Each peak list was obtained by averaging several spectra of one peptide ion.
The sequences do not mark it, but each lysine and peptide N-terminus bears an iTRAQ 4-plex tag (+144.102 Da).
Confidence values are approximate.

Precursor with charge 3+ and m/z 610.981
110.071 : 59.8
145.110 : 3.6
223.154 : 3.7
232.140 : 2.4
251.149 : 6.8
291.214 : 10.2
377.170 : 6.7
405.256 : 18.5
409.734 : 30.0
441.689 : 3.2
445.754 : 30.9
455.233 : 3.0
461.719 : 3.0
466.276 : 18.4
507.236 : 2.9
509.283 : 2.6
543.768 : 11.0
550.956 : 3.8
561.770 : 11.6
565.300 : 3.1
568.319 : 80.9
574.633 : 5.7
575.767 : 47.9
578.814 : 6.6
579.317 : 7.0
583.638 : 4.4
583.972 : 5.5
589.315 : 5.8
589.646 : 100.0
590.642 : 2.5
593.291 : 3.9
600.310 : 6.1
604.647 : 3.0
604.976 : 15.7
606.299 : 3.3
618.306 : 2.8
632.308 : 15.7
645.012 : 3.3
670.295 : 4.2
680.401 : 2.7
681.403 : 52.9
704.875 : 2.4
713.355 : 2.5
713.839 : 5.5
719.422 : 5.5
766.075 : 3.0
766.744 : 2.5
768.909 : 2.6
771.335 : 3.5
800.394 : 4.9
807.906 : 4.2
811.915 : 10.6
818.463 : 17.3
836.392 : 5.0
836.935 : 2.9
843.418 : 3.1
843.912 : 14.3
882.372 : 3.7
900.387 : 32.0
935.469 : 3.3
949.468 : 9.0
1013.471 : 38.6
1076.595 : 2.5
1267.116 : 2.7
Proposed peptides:
- SQM[+15.9949]YTELHIYNK, high, 99%
Explained intensity: 75%
Identified fragments: {"589.646": "parent-CH4SO+++", "568.319": "y3", "110.071": "imm H", "681.403": "y4", "575.767": "b8++", "1013.471": "b7", "900.387": "b6", "409.734": "y5++", "405.256": "y2", "466.276": "y6++", "818.463": "y5", "604.976": "parent-H2O+++", "632.308": "b9++", "291.214": "y1", "949.468": "b7-CH4SO", "251.149": "int. LH", "713.839": "b10++", "836.392": "b6-CH4SO", "800.394": "y11++", "670.295": "b4", "882.372": "b6-H2O", "223.154": "int. LH-CO", "145.110": "tag ion", "771.335": "b5", "606.299": "b4-CH4SO", "507.236": "b3", "232.140": "b1"}

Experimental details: Organism(s): Plasmodium falciparum. Ions fragmented via HCD.